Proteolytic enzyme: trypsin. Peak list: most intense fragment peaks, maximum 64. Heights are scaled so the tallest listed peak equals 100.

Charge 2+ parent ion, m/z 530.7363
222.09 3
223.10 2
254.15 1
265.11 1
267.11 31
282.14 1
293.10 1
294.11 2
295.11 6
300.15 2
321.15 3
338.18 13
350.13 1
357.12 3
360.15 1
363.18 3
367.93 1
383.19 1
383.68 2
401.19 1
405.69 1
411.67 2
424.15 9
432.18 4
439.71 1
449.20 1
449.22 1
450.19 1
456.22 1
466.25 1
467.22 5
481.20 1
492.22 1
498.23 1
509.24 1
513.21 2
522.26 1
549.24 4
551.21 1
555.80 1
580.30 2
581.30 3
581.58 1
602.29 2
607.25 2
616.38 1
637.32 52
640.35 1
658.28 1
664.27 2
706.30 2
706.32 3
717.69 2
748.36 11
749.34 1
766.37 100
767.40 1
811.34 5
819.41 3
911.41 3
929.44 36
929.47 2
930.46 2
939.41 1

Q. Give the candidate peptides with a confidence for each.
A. MYEGIEYR, probability 0.99

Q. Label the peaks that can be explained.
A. 267.11 (a2), 282.14 (y4-NH3^2), 295.11 (b2), 300.15 (int. EGI), 321.15 (y2-NH3), 338.18 (y2), 383.68 (y6^2), 424.15 (b3), 449.22 (y3-H2O), 450.19 (y3-NH3), 456.22 (y7-H2O^2), 467.22 (y3), 580.30 (y4), 637.32 (y5), 748.36 (y6-H2O), 749.34 (y6-NH3), 766.37 (y6), 911.41 (y7-H2O), 929.44 (y7)

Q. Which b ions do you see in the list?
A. b2 and b3.